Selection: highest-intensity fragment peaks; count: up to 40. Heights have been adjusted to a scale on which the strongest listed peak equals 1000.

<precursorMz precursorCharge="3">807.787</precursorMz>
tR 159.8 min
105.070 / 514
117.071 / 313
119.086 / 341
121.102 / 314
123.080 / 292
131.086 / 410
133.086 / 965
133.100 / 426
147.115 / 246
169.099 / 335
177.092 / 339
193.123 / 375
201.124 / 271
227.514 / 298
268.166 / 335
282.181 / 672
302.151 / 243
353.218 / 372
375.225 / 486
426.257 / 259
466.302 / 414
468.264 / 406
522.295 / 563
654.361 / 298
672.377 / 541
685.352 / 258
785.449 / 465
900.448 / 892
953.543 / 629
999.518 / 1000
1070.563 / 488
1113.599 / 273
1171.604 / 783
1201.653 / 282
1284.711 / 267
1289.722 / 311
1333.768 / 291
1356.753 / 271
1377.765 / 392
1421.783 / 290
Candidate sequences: {"ISVW(+15.99)VALPAIALTAVNTYFVEK": "70%"}
Annotation:
147.115 → y1+
375.225 → y3+
522.295 → y4+
685.352 → y5+
900.448 → y7+
999.518 → y8+
1070.563 → y9+
1171.604 → y10+
201.124 → b2+
672.377 → b6+
785.449 → b7+
953.543 → b9+
282.181 → b3-H2O+
654.361 → b6-H2O+
169.099 → int PA
302.151 → int VW(+15.99)
353.218 → int ALPA
466.302 → int PAIAL

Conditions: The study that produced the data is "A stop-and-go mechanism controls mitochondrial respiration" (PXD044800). This one is from Saccharomyces cerevisiae. Experimental condition: material: mitochondria. The protease here was trypsin. For these measurements the instrument was Orbitrap Exploris 480.